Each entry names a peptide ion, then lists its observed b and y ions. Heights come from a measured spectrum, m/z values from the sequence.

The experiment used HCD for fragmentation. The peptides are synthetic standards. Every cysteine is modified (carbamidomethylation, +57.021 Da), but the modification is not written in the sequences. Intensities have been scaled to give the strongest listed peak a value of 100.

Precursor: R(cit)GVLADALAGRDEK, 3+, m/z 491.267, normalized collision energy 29
m/z 147.113: 7 (y1),
m/z 215.114: 1 (b2),
m/z 276.155: 9 (y2),
m/z 314.182: 1 (b3),
m/z 338.175: 5 (y6++),
m/z 394.717: 5 (y7++),
m/z 430.235: 15 (y8++),
m/z 487.749: 23 (y9++),
m/z 523.267: 80 (y10++),
m/z 579.809: 100 (y11++),
m/z 604.305: 15 (y5),
m/z 629.344: 12 (y12++),
m/z 657.854: 32 (y13++),
m/z 675.342: 31 (y6),
m/z 684.367: 2 (b7),
m/z 788.426: 13 (y7),
m/z 859.463: 6 (y8),
m/z 974.490: 8 (y9),
m/z 1045.527: 5 (y10)

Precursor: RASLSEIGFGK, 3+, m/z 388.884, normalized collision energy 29
m/z 147.113: 16 (y1),
m/z 204.134: 56 (y2),
m/z 258.150: 4 (b5++),
m/z 261.158: 2 (y5++),
m/z 315.178: 21 (b3),
m/z 351.203: 20 (y3),
m/z 408.224: 100 (y4),
m/z 428.262: 33 (b4),
m/z 515.294: 22 (b5),
m/z 521.308: 29 (y5),
m/z 644.336: 91 (b6),
m/z 650.351: 4 (y6),
m/z 737.383: 2 (y7)

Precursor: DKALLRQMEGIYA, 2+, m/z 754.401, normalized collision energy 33
m/z 244.129: 16 (b2),
m/z 253.118: 100 (y2),
m/z 315.166: 15 (b3),
m/z 413.251: 2 (b7++),
m/z 428.250: 8 (b4),
m/z 478.771: 4 (b8++),
m/z 541.334: 5 (b5),
m/z 543.292: 6 (b9++),
m/z 571.803: 54 (b10++),
m/z 628.345: 21 (b11++),
m/z 696.887: 2 (y12++),
m/z 697.436: 7 (b6),
m/z 709.877: 4 (b12++),
m/z 825.494: 4 (b7),
m/z 956.535: 6 (b8),
m/z 967.467: 8 (y8),
m/z 1080.551: 11 (y9),
m/z 1085.577: 12 (b9),
m/z 1142.599: 39 (b10),
m/z 1193.635: 8 (y10),
m/z 1255.683: 31 (b11),
m/z 1264.672: 14 (y11)

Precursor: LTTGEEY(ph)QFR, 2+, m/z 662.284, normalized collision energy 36
m/z 175.119: 27 (y1),
m/z 215.139: 19 (b2),
m/z 322.187: 23 (y2),
m/z 411.663: 2 (y5++),
m/z 450.246: 18 (y3),
m/z 476.184: 2 (y6++),
m/z 504.695: 4 (y7++),
m/z 555.219: 4 (y8++),
m/z 693.276: 53 (y4),
m/z 822.318: 64 (y5),
m/z 951.361: 14 (y6),
m/z 1008.382: 100 (y7),
m/z 1109.430: 76 (y8),
m/z 1210.478: 14 (y9)

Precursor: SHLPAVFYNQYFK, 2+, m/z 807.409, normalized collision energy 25
m/z 147.113: 1 (y1),
m/z 225.098: 58 (b2),
m/z 294.181: 2 (y2),
m/z 338.182: 87 (b3),
m/z 457.245: 1 (y3),
m/z 506.272: 2 (b5),
m/z 605.341: 3 (b6),
m/z 638.822: 4 (y10++),
m/z 695.364: 8 (y11++),
m/z 699.346: 2 (y5),
m/z 752.409: 1 (b7),
m/z 763.893: 2 (y12++),
m/z 862.409: 4 (y6),
m/z 1009.478: 8 (y7),
m/z 1029.515: 1 (b9),
m/z 1108.546: 4 (y8),
m/z 1179.583: 3 (y9),
m/z 1276.636: 100 (y10),
m/z 1320.637: 1 (b11),
m/z 1389.720: 14 (y11)

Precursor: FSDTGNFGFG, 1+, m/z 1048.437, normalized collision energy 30
m/z 223.108: 36 (y2),
m/z 235.108: 28 (b2),
m/z 280.129: 17 (y3),
m/z 350.135: 41 (b3),
m/z 427.198: 23 (y4),
m/z 451.182: 35 (b4),
m/z 508.204: 31 (b5),
m/z 622.247: 100 (b6),
m/z 769.315: 63 (b7),
m/z 826.337: 31 (b8)

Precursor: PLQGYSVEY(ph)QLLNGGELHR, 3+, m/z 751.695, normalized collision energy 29
m/z 175.119: 13 (y1),
m/z 211.144: 17 (b2),
m/z 312.178: 10 (y2),
m/z 334.677: 5 (y6++),
m/z 339.203: 23 (b3),
m/z 391.699: 12 (y7++),
m/z 396.224: 5 (b4),
m/z 425.262: 12 (y3),
m/z 448.241: 13 (y8++),
m/z 504.783: 6 (y9++),
m/z 554.305: 4 (y4),
m/z 559.287: 7 (b5),
m/z 611.326: 15 (y5),
m/z 646.320: 6 (b6),
m/z 668.347: 52 (y6),
m/z 690.327: 5 (y11++),
m/z 745.388: 12 (b7),
m/z 754.848: 5 (y12++),
m/z 782.390: 100 (y7),
m/z 804.383: 7 (y13++),
m/z 847.898: 10 (y14++),
m/z 874.430: 37 (b8),
m/z 895.474: 59 (y8),
m/z 929.430: 6 (y15++),
m/z 957.941: 26 (y16++),
m/z 1008.559: 17 (y9),
m/z 1021.970: 7 (y17++),
m/z 1078.512: 7 (y18++),
m/z 1117.460: 13 (b9),
m/z 1136.617: 6 (y10),
m/z 1245.519: 35 (b10),
m/z 1358.603: 12 (b11),
m/z 1379.647: 3 (y11),
m/z 1471.687: 1 (b12)

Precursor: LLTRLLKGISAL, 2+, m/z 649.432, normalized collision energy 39
m/z 132.102: 60 (y1),
m/z 203.139: 49 (y2),
m/z 227.175: 42 (b2),
m/z 290.171: 18 (y3),
m/z 328.223: 5 (b3),
m/z 419.797: 4 (b7++),
m/z 448.308: 82 (b8++),
m/z 484.324: 66 (b4),
m/z 504.850: 13 (b9++),
m/z 536.348: 2 (y10++),
m/z 548.366: 15 (b10++),
m/z 583.885: 10 (b11++),
m/z 588.372: 13 (y6),
m/z 592.890: 15 (y11++),
m/z 597.408: 53 (b5),
m/z 701.456: 2 (y7),
m/z 710.492: 100 (b6),
m/z 838.587: 96 (b7),
m/z 895.609: 82 (b8),
m/z 970.641: 3 (y9),
m/z 1008.693: 26 (b9),
m/z 1071.688: 19 (y10),
m/z 1095.725: 5 (b10),
m/z 1166.762: 3 (b11),
m/z 1184.772: 8 (y11)

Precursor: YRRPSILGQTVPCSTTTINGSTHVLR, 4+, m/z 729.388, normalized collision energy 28
m/z 175.119: 41 (y1),
m/z 288.203: 12 (y2),
m/z 385.219: 12 (y7++),
m/z 387.271: 12 (y3),
m/z 442.241: 24 (y8++),
m/z 472.277: 6 (b8++),
m/z 498.783: 6 (y9++),
m/z 510.273: 6 (b13+++),
m/z 524.330: 12 (y4),
m/z 573.326: 6 (b4),
m/z 586.830: 24 (b10++),
m/z 636.365: 100 (b11++),
m/z 693.870: 6 (y13++),
m/z 712.410: 12 (y6),
m/z 764.906: 18 (b13++),
m/z 769.432: 53 (y7),
m/z 808.422: 18 (b14++),
m/z 822.412: 12 (y15++),
m/z 843.427: 6 (b23+++),
m/z 858.946: 29 (b15++),
m/z 883.474: 94 (y8),
m/z 909.470: 12 (b16++),
m/z 959.994: 41 (b17++),
m/z 996.559: 29 (y9),
m/z 1097.606: 18 (y10)

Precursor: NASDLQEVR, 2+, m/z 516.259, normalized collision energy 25
m/z 175.119: 7 (y1),
m/z 186.087: 53 (b2),
m/z 273.119: 5 (b3),
m/z 274.187: 8 (y2),
m/z 322.690: 1 (y5++),
m/z 388.146: 6 (b4),
m/z 403.230: 12 (y3),
m/z 423.719: 3 (y7++),
m/z 459.238: 6 (y8++),
m/z 501.230: 3 (b5),
m/z 531.289: 23 (y4),
m/z 644.373: 17 (y5),
m/z 759.400: 31 (y6),
m/z 846.432: 100 (y7),
m/z 917.469: 5 (y8)

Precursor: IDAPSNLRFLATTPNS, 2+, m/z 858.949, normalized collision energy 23
m/z 220.093: 2 (y2),
m/z 229.118: 3 (b2),
m/z 300.155: 3 (b3),
m/z 317.146: 100 (y3),
m/z 418.193: 23 (y4),
m/z 519.241: 5 (y5),
m/z 590.278: 7 (y6),
m/z 650.356: 1 (b12++),
m/z 700.880: 4 (b13++),
m/z 703.362: 1 (y7),
m/z 709.375: 13 (y13++),
m/z 711.367: 1 (b7),
m/z 744.894: 7 (y14++),
m/z 806.428: 3 (b15++),
m/z 850.430: 8 (y8),
m/z 867.468: 2 (b8),
m/z 1006.532: 2 (y9),
m/z 1014.537: 1 (b9),
m/z 1127.621: 8 (b10),
m/z 1198.658: 7 (b11),
m/z 1299.706: 10 (b12),
m/z 1400.753: 32 (b13),
m/z 1417.743: 2 (y13)

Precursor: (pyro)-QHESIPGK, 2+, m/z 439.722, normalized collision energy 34
m/z 147.113: 18 (y1),
m/z 204.134: 28 (y2),
m/z 249.098: 56 (b2),
m/z 301.187: 100 (y3),
m/z 378.141: 28 (b3),
m/z 384.206: 3 (y7++),
m/z 414.271: 4 (y4),
m/z 465.173: 36 (b4),
m/z 501.303: 4 (y5),
m/z 578.257: 3 (b5),
m/z 630.346: 5 (y6)

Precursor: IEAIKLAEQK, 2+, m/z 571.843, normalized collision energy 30
m/z 147.113: 48 (y1),
m/z 243.134: 100 (b2),
m/z 275.171: 31 (y2),
m/z 314.171: 92 (b3),
m/z 358.719: 11 (y6++),
m/z 404.214: 8 (y3),
m/z 415.261: 9 (y7++),
m/z 427.255: 13 (b4),
m/z 450.779: 52 (y8++),
m/z 475.251: 20 (y4),
m/z 515.301: 67 (y9++),
m/z 588.335: 45 (y5),
m/z 668.434: 9 (b6),
m/z 716.430: 83 (y6),
m/z 829.514: 26 (y7),
m/z 868.514: 18 (b8),
m/z 900.551: 78 (y8),
m/z 996.572: 9 (b9),
m/z 1029.594: 30 (y9)

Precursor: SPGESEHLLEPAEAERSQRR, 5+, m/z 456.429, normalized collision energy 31
m/z 175.119: 39 (y1),
m/z 185.092: 11 (b2),
m/z 234.809: 4 (y5+++),
m/z 242.114: 3 (b3),
m/z 301.502: 10 (y7+++),
m/z 331.220: 1 (y2),
m/z 344.516: 4 (y8+++),
m/z 351.710: 15 (y5++),
m/z 362.648: 13 (b7++),
m/z 371.156: 4 (b4),
m/z 400.546: 26 (y10+++),
m/z 416.231: 19 (y6++),
m/z 419.190: 21 (b8++),
m/z 451.749: 83 (y7++),
m/z 475.733: 14 (b9++),
m/z 516.271: 100 (y8++),
m/z 540.254: 36 (b10++),
m/z 551.789: 38 (y9++),
m/z 564.636: 4 (y14+++),
m/z 588.780: 6 (b11++),
m/z 600.316: 47 (y10++),
m/z 636.661: 3 (y16+++),
m/z 664.837: 9 (y11++),
m/z 698.682: 4 (y18+++),
m/z 721.379: 9 (y12++),
m/z 724.290: 8 (b7),
m/z 777.921: 3 (y13++),
m/z 837.374: 4 (b8),
m/z 950.458: 2 (b9),
m/z 1079.500: 3 (b10)